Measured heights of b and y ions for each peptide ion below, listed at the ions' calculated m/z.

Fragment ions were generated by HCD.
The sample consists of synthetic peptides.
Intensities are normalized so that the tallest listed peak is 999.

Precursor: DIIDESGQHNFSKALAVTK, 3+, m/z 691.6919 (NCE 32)
147.113 220 y1
229.118 939 b2
248.160 400 y2
342.202 60 b3
347.229 170 y3
418.266 170 y4
457.229 30 b4
531.350 60 y5
602.387 70 y6
608.346 180 y11^2+
672.375 40 y12^2+
700.886 170 y13^2+
730.482 50 y7
744.402 370 y14^2+
808.923 270 y15^2+
817.514 70 y8
866.437 999 y16^2+
922.979 819 y17^2+
964.583 70 y9
1078.625 160 y10
1215.684 120 y11

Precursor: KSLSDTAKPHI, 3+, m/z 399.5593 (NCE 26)
132.102 290 y1
269.161 200 y2
283.176 80 y5^2+
329.218 90 b3
333.700 400 y6^2+
366.214 659 y3
391.214 100 y7^2+
416.250 60 b4
434.730 490 y8^2+
491.272 310 y9^2+
494.309 190 y4
531.277 240 b5
533.288 569 b10^2+
534.788 999 y10^2+
565.346 230 y5
632.325 60 b6
666.393 170 y6
781.420 180 y7
868.452 529 y8

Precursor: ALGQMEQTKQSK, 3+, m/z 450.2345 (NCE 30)
147.113 80 y1
185.128 240 b2
234.145 120 y2
360.206 10 y6^2+
362.203 90 y3
424.727 40 y7^2+
490.247 280 y8^2+
554.277 60 y9^2+
582.788 999 y10^2+
591.346 150 y5
639.330 90 y11^2+
719.405 150 y6
848.447 220 y7
979.488 270 y8

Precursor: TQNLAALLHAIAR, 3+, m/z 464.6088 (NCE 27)
175.119 40 y1
230.114 599 b2
246.156 40 y2
284.172 170 y5^2+
340.714 90 y6^2+
344.156 120 b3
359.240 70 y3
397.256 120 y7^2+
430.277 250 y4
432.774 300 y8^2+
457.241 40 b4
468.293 679 y9^2+
524.835 350 y10^2+
567.336 390 y5
573.835 70 b11^2+
581.856 999 y11^2+
599.315 10 b6
645.886 30 y12^2+
680.420 240 y6
712.399 10 b7
793.504 140 y7
864.541 170 y8
935.578 190 y9

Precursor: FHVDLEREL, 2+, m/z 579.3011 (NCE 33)
285.135 869 b2
384.203 160 b3
417.246 60 y3
449.233 60 b7^2+
499.230 40 b4
505.767 509 y8^2+
513.754 20 b8^2+
546.288 60 y4
612.314 10 b5
659.372 270 y5
774.399 579 y6
873.468 999 y7
1010.527 30 y8

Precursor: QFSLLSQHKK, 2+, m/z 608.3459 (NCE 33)
147.113 519 y1
275.208 340 y2
276.134 280 b2
363.166 150 b3
370.724 80 y6^2+
412.267 350 y3
427.266 60 y7^2+
470.782 170 y8^2+
476.250 40 b4
535.293 100 b9^2+
540.325 130 y4
544.317 170 y9^2+
627.357 999 y5
740.441 839 y6
853.525 280 y7
940.557 949 y8
1087.626 110 y9

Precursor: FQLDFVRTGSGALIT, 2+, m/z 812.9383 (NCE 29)
120.066 40 y1
233.150 290 y2
276.134 999 b2
346.234 30 y3
389.218 150 b3
504.245 90 b4
532.780 20 b9^2+
576.296 20 b10^2+
604.807 160 b11^2+
640.325 609 b12^2+
651.314 40 b5
696.867 210 b13^2+
739.404 30 y14^2+
750.382 40 b6
753.409 30 b14^2+
875.495 140 y9
906.483 140 b7
974.563 140 y10
1007.531 20 b8
1064.552 40 b9
1121.631 140 y11
1151.584 60 b10
1208.606 60 b11
1236.658 240 y12
1279.643 559 b12
1349.742 410 y13
1392.727 779 b13
1505.811 20 b14

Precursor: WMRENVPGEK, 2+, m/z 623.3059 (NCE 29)
147.113 260 y1
276.155 110 y2
333.177 40 y3
430.230 999 y4
717.314 120 b5
816.382 849 b6
970.456 150 b8
1099.499 330 b9

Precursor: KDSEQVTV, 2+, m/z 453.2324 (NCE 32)
118.086 529 y1
219.134 999 y2
244.129 150 b2
294.635 110 b5^2+
331.161 60 b3
394.693 130 b7^2+
460.204 200 b4
588.262 529 b5
687.331 579 b6
788.378 130 b7